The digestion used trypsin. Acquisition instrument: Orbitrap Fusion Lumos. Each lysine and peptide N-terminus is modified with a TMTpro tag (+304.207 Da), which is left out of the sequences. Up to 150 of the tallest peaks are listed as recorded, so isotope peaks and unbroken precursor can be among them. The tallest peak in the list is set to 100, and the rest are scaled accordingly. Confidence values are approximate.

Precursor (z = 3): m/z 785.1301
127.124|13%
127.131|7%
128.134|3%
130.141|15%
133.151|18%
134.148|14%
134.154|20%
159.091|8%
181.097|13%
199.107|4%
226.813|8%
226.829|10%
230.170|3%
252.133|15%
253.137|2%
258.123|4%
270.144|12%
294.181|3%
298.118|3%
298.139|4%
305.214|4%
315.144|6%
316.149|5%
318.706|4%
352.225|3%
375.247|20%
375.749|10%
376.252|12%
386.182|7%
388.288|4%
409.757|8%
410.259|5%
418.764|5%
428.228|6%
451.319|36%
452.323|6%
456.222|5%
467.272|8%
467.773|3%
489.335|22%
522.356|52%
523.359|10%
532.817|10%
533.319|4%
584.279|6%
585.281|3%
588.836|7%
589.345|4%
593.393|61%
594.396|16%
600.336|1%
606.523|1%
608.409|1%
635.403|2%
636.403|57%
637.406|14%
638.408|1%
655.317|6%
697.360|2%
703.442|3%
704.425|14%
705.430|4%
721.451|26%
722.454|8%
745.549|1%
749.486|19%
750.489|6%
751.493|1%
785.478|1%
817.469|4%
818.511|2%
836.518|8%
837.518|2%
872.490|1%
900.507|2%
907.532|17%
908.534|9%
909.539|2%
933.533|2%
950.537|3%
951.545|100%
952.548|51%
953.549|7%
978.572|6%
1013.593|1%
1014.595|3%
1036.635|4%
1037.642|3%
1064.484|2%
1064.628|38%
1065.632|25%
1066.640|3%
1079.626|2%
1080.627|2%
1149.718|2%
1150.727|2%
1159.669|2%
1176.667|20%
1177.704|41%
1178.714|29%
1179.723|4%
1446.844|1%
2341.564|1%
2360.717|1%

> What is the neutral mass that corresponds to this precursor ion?
2352.368 Da, calculated as (m/z − 1.00728) × 3.

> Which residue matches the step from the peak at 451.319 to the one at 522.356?
A difference of 71.037 is observed; it matches alanine (A), residue mass 71.037.

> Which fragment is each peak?
451.319 y1 +K; 522.356 y2 +A; 593.393 y3 +A; 721.451 y4 +Q; 907.532 y5 +W; 978.572 y6 +A; 1176.667 y8 +PT; 588.836 y8++; 489.335 b2 +AL; 636.403 b3 +F; 749.486 b4 +L; 836.518 b5 +S; 951.545 b6 +D; 1064.628 b7 +I; 1177.704 b8 +L; 1446.844 b11 +PTA; 703.442 y4-H2O; 704.425 y4-NH3; 818.511 b5-H2O; 933.533 b6-H2O; 608.409 a3; 1036.635 a7; 1149.718 a8; 181.097 int. PT-H2O; 199.107 int. PT; 252.133 int. PTA-H2O; 258.123 int. AW; 270.144 int. PTA; 298.139 int. LSD-H2O; 315.144 int. WQ; 316.149 int. LSD; 386.182 int. AWQ; 456.222 int. PTAW; 584.279 int. PTAWQ; 655.317 int. PTAWQA; 159.091 imm W; 305.214 intact tag; 127.124 reporter ion; 127.131 reporter ion; 128.134 reporter ion; 130.141 reporter ion; 133.151 reporter ion; 134.148 reporter ion; 134.154 reporter ion; 253.137 int. PTA-H2O isotope; 452.323 y1 isotope; 523.359 y2 isotope; 585.281 int. PTAWQ isotope; 594.396 y3 isotope; 637.406 b3 isotope; 638.408 b3 2nd isotope; 705.430 y4-NH3 isotope; 722.454 y4 isotope; 750.489 b4 isotope; 751.493 b4 2nd isotope; 837.518 b5 isotope; 908.534 y5 isotope; 909.539 y5 2nd isotope; 952.548 b6 isotope; 953.549 b6 2nd isotope; 1037.642 a7 isotope; 1065.632 b7 isotope; 1066.640 b7 2nd isotope; 1150.727 a8 isotope; 1178.714 b8 isotope; 1179.723 b8 2nd isotope

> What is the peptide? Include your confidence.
{"ALFLSDILPTAWQAAK": "99%"}

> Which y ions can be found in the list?
y1, y2, y3, y4, y5, y6 and y8.

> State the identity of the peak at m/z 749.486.
m/z 749.486 is labelled b4, which refers to the first 4 residues (ALFL), charge 1+.